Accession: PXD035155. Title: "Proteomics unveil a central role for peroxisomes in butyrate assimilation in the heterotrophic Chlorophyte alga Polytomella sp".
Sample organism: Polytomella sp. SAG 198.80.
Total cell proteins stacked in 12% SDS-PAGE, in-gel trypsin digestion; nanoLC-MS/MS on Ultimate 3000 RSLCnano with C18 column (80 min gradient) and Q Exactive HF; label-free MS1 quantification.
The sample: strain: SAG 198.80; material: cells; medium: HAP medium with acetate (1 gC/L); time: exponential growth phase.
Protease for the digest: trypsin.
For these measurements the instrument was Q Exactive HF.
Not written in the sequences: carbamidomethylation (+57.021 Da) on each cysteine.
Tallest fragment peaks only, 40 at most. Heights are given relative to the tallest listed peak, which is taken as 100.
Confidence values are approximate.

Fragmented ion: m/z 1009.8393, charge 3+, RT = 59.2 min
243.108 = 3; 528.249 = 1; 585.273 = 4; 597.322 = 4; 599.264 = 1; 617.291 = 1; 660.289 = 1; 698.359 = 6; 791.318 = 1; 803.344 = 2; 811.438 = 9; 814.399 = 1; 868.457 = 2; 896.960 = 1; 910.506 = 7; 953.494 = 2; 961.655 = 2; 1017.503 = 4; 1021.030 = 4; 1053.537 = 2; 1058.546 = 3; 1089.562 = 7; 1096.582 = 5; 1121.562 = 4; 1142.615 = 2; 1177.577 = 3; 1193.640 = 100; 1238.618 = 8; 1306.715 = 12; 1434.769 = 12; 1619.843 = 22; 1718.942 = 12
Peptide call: NGAYTGEVSADMLVNAQIPWVILGHSER [0.90]
Modified residues: none
Elemental formula: C133H207N37O42S
Calculated mass: 3026.4920 Da
Mass error: +1.3 ppm
Explained intensity: 80%
Bonds covered: 12 of 27
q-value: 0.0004
Protein: Plastid triose phosphate isomerase (A6XGS7)
Observed mass: 3026.496 Da
Peak identities: 243.108 -> b3, 528.249 -> y4, 585.273 -> y5, 597.322 -> y10++, 698.359 -> y6, 811.438 -> y7, 910.506 -> y8, 1096.582 -> y9, 1193.640 -> y10, 1306.715 -> y11, 1434.769 -> y12, 1619.843 -> y14, 1718.942 -> y15